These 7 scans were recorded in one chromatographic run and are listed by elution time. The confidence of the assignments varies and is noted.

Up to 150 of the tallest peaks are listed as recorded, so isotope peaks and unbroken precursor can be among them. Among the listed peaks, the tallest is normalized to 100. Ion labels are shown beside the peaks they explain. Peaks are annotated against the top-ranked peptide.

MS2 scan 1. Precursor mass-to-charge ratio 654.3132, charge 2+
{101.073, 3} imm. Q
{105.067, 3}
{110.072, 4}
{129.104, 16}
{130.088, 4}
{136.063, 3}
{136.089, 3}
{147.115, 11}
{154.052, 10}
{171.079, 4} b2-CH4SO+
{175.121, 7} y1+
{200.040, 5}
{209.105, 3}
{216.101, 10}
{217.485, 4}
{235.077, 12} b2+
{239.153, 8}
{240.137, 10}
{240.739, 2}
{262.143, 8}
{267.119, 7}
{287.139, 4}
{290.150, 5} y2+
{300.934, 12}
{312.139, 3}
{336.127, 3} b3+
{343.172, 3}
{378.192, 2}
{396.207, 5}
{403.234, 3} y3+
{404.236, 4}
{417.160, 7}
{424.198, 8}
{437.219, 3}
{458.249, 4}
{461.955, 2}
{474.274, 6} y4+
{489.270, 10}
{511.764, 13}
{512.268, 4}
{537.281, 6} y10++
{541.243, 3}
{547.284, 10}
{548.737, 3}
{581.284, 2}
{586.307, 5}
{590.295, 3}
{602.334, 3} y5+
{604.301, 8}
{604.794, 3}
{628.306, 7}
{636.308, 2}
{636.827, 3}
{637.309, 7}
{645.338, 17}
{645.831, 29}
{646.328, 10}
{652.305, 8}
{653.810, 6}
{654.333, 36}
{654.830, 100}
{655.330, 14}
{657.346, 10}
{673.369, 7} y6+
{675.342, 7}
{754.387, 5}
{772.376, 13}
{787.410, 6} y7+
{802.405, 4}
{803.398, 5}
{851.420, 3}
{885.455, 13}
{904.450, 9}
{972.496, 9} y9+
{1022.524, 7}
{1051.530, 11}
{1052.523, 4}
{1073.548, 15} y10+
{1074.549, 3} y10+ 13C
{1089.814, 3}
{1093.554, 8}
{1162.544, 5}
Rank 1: SM(ox)TGQNAQAIDR [0.99]
Precursor error: +14.0 ppm
Explained intensity: 14%
Peptide ends: one end was not made by the enzyme
Residues the ladder does not order: S1-M2, G4-Q5

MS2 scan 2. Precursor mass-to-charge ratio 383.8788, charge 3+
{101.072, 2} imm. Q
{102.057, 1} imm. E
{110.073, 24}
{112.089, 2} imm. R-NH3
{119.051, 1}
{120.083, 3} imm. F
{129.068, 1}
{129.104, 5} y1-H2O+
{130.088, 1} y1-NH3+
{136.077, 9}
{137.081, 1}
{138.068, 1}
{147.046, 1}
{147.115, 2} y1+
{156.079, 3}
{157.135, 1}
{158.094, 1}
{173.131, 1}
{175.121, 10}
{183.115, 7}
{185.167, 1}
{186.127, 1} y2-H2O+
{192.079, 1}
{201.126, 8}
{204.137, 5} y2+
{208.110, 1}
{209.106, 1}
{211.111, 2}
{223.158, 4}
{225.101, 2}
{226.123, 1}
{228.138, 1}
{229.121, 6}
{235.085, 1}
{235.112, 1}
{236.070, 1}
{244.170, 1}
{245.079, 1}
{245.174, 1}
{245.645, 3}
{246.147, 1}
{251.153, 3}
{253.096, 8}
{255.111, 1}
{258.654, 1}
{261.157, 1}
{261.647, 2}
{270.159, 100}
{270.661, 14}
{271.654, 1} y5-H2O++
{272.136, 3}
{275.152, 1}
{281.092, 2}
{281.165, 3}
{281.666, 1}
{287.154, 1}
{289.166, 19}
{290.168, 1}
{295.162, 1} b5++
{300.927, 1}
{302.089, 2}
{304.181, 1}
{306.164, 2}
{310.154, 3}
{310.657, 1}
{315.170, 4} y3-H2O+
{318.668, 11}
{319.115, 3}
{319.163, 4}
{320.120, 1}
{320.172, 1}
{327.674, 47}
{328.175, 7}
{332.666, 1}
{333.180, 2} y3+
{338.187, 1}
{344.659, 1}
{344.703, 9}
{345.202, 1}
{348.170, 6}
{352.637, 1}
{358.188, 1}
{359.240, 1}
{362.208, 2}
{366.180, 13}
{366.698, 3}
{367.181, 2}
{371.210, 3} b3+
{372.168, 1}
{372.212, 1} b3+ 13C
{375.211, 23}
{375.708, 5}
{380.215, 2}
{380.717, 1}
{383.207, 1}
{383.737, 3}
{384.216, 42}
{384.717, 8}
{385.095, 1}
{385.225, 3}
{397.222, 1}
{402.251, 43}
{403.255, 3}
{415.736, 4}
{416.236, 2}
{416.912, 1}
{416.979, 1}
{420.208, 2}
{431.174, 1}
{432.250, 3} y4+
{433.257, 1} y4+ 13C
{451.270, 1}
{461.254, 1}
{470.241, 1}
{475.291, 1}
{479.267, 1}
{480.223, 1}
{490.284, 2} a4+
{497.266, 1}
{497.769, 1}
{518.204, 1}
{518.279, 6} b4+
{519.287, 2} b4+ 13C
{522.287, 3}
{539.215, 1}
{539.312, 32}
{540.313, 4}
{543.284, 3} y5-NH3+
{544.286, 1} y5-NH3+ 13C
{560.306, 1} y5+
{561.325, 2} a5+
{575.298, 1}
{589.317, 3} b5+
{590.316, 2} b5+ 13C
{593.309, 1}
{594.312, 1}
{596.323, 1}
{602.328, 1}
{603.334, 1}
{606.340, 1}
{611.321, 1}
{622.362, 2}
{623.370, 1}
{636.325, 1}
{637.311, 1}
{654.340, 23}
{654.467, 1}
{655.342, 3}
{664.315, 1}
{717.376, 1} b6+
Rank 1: VRDFAQVEGK selected as M+1 [0.90]
Explained intensity: 9%
Residues the ladder does not order: V1-D3

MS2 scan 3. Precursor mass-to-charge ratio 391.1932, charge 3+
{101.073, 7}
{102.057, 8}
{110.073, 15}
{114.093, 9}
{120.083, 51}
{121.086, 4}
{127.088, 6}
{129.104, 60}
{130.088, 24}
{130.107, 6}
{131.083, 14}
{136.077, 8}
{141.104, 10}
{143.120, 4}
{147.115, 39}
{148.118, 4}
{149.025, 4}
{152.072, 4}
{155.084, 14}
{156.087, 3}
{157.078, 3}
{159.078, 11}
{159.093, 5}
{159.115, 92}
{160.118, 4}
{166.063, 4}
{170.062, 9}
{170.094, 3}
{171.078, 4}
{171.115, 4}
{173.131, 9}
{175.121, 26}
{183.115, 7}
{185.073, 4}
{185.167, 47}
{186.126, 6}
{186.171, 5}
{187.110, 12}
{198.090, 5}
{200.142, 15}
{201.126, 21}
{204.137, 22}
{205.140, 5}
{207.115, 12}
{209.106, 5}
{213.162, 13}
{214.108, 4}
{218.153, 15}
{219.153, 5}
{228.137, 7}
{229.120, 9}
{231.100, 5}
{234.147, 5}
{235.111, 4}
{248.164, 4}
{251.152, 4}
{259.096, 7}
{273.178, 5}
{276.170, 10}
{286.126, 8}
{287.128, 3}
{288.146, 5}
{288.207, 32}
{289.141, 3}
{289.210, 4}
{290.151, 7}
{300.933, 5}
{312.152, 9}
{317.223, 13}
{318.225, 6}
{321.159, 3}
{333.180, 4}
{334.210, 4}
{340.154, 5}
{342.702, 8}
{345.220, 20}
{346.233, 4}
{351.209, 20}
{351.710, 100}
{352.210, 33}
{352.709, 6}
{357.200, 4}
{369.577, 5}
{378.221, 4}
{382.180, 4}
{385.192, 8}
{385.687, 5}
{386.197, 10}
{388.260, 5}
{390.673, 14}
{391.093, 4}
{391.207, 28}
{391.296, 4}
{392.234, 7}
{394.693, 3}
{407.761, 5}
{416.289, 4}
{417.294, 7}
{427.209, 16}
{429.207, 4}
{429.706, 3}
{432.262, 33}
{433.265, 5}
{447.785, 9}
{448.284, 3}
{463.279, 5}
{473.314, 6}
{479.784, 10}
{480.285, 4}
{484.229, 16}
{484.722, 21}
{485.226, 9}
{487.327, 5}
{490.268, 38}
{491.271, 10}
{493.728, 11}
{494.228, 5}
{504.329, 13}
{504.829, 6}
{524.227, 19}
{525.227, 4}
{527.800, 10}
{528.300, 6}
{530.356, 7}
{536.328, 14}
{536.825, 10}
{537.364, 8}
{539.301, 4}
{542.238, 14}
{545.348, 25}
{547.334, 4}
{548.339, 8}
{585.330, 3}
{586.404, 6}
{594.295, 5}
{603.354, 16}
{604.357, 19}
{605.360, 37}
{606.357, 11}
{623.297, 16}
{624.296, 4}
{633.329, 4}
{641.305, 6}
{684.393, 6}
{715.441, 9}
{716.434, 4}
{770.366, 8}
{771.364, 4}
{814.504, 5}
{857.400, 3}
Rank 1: unidentified

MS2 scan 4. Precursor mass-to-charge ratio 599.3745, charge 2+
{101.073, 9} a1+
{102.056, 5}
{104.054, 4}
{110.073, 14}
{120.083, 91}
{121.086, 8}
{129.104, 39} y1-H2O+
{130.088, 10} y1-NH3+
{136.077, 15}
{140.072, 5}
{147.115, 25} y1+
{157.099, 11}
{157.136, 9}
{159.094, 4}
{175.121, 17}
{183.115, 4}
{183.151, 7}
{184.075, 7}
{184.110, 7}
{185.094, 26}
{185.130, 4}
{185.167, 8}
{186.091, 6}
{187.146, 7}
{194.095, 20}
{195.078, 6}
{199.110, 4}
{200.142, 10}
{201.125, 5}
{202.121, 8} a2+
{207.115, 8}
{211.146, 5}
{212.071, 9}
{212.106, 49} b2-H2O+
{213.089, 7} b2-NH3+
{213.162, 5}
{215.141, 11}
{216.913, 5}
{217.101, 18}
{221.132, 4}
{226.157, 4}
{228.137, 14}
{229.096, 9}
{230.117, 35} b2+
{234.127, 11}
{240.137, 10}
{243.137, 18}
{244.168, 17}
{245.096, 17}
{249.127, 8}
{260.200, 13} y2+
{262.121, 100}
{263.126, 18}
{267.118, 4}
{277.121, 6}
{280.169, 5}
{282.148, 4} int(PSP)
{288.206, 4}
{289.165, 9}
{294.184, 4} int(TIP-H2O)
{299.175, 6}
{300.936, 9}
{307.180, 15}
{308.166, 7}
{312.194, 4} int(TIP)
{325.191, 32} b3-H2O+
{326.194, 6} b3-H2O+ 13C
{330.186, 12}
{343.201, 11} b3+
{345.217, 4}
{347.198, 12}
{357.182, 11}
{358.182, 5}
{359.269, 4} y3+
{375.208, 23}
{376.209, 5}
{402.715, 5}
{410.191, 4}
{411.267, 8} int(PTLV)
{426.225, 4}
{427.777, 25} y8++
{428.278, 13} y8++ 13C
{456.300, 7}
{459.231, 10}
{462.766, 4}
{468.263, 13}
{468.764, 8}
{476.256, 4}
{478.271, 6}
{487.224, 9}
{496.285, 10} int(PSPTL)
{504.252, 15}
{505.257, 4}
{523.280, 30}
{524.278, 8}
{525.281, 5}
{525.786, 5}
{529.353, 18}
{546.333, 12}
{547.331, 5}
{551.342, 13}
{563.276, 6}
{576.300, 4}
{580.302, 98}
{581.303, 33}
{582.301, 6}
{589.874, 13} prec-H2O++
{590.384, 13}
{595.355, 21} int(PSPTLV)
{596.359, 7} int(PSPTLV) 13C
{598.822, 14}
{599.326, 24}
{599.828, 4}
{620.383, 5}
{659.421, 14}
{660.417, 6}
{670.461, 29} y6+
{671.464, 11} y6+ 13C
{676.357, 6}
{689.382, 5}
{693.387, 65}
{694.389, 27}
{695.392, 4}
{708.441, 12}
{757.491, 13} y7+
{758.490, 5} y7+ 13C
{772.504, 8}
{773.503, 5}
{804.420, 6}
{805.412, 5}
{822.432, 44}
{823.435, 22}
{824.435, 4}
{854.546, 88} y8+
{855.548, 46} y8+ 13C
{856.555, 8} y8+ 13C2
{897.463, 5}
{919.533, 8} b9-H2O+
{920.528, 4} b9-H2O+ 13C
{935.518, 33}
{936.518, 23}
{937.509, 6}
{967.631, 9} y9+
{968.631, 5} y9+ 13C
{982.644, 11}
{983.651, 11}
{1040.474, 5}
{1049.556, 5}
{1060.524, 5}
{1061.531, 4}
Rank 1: QTIPSPTLVIK selected as M+1 [0.99]
Explained intensity: 28%
Residues the ladder does not order: Q1-T2, P6-L8

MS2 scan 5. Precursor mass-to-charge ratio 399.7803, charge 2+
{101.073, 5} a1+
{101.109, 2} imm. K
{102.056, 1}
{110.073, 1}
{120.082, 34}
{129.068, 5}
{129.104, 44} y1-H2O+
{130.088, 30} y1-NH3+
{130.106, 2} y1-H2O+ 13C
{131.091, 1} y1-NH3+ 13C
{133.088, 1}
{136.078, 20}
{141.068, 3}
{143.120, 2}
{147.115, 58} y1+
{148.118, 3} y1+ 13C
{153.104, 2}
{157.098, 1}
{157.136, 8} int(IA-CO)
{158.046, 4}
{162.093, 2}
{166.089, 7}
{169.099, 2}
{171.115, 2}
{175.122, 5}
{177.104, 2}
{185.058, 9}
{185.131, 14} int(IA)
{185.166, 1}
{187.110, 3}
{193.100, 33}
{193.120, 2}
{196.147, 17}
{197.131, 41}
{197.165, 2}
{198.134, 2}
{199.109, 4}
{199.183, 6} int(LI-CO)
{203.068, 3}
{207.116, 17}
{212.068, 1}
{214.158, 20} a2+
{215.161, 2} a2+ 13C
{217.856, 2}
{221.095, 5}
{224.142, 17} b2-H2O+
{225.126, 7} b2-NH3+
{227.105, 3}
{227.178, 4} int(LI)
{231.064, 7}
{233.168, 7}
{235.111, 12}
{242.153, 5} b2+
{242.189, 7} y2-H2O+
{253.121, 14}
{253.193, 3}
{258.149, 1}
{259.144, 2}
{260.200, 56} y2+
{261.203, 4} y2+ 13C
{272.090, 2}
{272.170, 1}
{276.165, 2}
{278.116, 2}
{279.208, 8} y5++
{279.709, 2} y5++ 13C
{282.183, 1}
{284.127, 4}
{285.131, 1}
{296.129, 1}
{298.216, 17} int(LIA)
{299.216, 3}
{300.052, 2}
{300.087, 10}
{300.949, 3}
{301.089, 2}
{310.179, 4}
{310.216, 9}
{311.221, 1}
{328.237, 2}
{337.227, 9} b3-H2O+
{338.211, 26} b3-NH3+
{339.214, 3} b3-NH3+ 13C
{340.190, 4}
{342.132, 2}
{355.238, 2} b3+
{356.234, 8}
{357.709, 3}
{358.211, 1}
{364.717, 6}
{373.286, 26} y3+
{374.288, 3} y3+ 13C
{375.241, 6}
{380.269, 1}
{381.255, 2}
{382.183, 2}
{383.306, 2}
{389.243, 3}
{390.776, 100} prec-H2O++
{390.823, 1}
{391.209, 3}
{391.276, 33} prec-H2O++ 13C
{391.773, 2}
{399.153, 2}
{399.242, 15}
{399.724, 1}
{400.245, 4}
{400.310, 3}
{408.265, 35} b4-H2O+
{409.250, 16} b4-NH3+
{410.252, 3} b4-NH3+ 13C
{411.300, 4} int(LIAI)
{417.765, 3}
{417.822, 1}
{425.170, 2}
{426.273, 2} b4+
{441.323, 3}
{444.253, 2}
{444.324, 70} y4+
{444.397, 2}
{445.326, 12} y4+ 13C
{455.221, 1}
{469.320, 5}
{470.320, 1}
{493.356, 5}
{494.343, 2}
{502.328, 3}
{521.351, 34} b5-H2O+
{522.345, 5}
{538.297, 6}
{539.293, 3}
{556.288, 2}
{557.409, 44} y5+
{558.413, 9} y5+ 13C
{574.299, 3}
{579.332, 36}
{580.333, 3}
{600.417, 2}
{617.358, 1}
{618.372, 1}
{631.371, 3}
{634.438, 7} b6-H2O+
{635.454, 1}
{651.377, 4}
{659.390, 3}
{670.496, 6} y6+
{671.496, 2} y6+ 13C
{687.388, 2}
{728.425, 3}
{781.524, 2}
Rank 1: QLIAILK [0.99]
Precursor error: +10.7 ppm
Explained intensity: 60%
Residues the ladder does not order: none

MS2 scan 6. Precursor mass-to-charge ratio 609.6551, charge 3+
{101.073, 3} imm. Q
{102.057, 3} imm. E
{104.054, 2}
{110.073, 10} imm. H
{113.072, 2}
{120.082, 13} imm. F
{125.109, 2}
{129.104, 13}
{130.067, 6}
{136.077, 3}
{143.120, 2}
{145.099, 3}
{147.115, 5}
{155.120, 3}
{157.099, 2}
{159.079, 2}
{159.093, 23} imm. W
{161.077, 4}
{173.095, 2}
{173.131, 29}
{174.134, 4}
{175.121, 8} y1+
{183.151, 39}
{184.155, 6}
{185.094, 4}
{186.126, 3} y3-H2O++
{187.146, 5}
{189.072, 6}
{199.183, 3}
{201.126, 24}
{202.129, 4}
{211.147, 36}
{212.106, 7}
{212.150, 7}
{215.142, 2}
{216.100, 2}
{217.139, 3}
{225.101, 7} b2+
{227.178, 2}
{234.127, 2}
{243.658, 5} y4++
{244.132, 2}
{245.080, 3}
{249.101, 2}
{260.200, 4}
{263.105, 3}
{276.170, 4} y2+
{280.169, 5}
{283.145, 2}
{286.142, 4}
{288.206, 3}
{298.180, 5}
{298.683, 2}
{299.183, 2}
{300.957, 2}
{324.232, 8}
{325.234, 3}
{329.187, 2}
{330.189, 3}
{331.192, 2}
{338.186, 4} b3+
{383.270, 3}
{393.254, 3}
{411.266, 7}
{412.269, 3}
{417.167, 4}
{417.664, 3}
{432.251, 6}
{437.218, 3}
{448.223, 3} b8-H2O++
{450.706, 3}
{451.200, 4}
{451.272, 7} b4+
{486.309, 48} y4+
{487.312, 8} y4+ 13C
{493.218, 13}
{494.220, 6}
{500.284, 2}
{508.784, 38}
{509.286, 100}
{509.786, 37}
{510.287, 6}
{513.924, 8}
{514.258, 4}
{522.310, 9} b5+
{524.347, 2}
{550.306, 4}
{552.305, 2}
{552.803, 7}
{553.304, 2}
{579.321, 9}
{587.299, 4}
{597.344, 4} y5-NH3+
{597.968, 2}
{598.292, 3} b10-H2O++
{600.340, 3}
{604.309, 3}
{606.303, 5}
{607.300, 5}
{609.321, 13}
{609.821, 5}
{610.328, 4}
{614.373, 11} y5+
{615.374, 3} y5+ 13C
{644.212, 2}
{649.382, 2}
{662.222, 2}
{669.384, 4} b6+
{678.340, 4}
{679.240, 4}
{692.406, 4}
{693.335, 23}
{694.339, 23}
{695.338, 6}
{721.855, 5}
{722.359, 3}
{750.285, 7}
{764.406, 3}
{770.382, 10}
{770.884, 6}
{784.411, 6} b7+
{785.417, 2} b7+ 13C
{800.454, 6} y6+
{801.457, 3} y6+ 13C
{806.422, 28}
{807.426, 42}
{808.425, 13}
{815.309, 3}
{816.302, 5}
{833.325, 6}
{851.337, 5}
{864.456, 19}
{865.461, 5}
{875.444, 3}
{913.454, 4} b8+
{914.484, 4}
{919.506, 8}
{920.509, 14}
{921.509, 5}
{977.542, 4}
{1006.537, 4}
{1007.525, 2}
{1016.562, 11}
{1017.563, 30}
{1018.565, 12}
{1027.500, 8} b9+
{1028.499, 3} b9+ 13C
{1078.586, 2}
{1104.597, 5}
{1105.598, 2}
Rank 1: HSLIAFDENWQPLTR [0.99]
Precursor error: +17.7 ppm
Explained intensity: 18%
Peptide ends: one end was not made by the enzyme
Residues the ladder does not order: H1-S2, P12-L13

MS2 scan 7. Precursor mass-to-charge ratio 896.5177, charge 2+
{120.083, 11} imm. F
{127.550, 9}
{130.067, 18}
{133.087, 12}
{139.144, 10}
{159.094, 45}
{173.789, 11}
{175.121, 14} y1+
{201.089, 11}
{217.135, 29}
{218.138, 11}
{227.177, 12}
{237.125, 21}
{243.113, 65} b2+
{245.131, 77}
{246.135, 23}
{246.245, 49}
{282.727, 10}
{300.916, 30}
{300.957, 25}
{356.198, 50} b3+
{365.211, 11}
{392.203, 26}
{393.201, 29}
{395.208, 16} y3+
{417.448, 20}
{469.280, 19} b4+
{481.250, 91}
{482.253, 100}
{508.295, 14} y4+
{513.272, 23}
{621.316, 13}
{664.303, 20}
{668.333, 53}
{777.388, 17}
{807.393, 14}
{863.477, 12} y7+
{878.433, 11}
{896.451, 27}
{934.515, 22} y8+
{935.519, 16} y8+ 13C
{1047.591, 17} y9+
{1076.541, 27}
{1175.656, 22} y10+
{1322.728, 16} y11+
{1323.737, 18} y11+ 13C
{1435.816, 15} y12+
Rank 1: NQLLFQIAQQVIGYR selected as M+1 [0.99]
Explained intensity: 27%
Residues the ladder does not order: N1-Q2, Q9-V11, G13-Y14

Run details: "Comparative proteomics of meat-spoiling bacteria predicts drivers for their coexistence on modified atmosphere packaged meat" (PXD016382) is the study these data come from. Recorded for this sample: material: bacterial cells; medium: meat simulation medium; time: exponential growth phase. Digestion enzyme: trypsin. Acquisition details: instrument Q Exactive HF-X, fragmentation HCD.